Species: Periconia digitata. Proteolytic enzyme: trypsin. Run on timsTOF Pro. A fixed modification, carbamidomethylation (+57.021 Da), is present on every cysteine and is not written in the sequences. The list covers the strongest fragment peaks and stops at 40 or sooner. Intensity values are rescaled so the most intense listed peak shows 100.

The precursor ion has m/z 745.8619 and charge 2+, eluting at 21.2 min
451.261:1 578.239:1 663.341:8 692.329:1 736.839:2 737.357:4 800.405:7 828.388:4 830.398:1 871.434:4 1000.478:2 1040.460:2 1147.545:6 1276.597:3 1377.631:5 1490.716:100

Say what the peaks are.
451.26  y3+
663.34  y5+
800.41  y6+
871.43  y7+
1000.48  y8+
1147.55  y9+
1276.60  y10+
1377.63  y11+
828.39  b7+
1040.46  b9+
737.36  precursor-NH3++
1490.72  precursor+

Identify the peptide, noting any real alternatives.
ITEFEAHPDYIR
Confidence: confident
Runners-up: none close

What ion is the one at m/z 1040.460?
m/z: 1040.460 | Ion: b9+ | Description: the first 9 residues (ITEFEAHPD), charge 1+